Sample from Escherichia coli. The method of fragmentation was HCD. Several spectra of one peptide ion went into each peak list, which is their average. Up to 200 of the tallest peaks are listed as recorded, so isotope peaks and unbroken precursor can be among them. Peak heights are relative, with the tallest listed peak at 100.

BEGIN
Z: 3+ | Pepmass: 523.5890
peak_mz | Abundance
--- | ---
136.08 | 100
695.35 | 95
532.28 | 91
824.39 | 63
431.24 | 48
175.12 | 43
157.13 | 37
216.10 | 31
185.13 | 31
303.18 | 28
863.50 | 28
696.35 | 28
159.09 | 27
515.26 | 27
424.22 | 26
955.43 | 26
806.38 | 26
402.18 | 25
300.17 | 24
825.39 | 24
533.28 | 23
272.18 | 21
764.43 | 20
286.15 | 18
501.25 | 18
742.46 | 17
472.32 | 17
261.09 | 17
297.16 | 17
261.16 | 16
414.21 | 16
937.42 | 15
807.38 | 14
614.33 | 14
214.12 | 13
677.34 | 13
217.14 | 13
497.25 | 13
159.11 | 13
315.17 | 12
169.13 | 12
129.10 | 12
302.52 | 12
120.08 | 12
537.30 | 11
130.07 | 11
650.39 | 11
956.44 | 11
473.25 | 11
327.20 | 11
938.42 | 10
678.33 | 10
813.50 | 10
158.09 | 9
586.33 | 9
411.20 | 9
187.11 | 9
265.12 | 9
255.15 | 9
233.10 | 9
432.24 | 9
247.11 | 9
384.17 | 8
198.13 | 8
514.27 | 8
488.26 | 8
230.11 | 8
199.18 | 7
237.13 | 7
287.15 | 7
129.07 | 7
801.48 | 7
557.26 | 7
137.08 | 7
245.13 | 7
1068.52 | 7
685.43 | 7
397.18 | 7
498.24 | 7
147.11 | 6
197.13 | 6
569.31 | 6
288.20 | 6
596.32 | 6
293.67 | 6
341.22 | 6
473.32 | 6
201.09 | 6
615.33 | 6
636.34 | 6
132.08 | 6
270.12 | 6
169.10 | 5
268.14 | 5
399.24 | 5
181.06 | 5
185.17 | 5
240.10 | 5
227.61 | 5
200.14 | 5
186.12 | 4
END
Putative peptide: VSQWLMEYTQQR - confident
Elemental formula: C69H105N19O21S
Bonds covered: 10 of 11
Residues whose order the peaks leave open: V1-S2
Fragment matches:
175.12 y1
303.18 y2
431.24 y3
532.28 y4
695.35 y5
824.39 y6
955.43 y7
1068.52 y8
187.11 b2
315.17 b3
501.25 b4
614.33 b5
158.09 y1-NH3
286.15 y2-NH3
414.21 y3-NH3
514.27 y4-H2O
515.26 y4-NH3
677.34 y5-H2O
806.38 y6-H2O
937.42 y7-H2O
169.10 b2-H2O
297.16 b3-H2O
596.32 b5-H2O
159.11 a2
473.25 a4
586.33 a5
216.10 internal SQ
217.14 internal LM-CO
230.11 internal TQ
233.10 internal ME-CO
237.13 internal YT-CO
245.13 internal LM
247.11 internal YT-H2O
261.09 internal ME
265.12 internal YT
272.18 internal WL-CO
300.17 internal WL
384.17 internal SQW-H2O
402.18 internal SQW
136.08 Y immonium
159.09 W immonium
137.08 Y immonium iso1
287.15 y2-NH3 iso1
432.24 y3 iso1
533.28 y4 iso1
615.33 b5 iso1
696.35 y5 iso1
807.38 y6-H2O iso1
825.39 y6 iso1
938.42 y7-H2O iso1
956.44 y7 iso1